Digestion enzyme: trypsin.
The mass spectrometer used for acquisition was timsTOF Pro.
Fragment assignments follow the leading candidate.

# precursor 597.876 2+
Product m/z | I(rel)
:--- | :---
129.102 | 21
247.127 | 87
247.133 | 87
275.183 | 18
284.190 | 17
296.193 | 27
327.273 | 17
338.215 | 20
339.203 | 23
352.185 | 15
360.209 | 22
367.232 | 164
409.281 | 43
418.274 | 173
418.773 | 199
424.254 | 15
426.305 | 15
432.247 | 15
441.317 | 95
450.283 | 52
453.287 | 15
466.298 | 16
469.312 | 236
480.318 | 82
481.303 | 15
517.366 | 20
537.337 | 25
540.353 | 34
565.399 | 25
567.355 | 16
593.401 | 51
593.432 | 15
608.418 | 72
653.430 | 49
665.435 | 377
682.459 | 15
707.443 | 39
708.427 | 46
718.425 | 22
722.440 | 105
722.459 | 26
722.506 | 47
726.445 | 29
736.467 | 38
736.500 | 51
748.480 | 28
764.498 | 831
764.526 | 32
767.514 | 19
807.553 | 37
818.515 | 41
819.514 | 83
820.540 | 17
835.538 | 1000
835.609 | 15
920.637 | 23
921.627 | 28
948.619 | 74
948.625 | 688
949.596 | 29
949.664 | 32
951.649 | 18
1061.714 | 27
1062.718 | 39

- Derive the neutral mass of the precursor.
  That works out to 1193.737 Da: (m/z − 1.00728) × 2.

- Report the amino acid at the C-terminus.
  Aspartate, symbol D.

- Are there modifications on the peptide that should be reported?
  Modifications to report: none.

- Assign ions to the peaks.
  y2 247.127 | y3 360.209 | y7 726.445 | b4 469.312 | b6 665.435 | b7 764.498 | b8 835.538 | b8++ 418.274 | b9 948.625 | b10 1061.714 | y7-H2O 708.427 | b3-H2O 338.215 | b3-NH3 339.203 | b8-NH3 818.515 | b9-NH3++ 466.298 | a4 441.317 | PVVA internal 367.232 | IPVV internal 409.281 | NIPV internal 424.254 | PVVAI internal 480.318 | PVVAIL internal 593.401

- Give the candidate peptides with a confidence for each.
    KLNIPVVAILD [0.99]

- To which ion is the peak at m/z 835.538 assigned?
  m/z 835.538 is assigned as b8, that is, the first 8 residues (KLNIPVVA), charge 1+.

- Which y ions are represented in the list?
  y2, y3 and y7.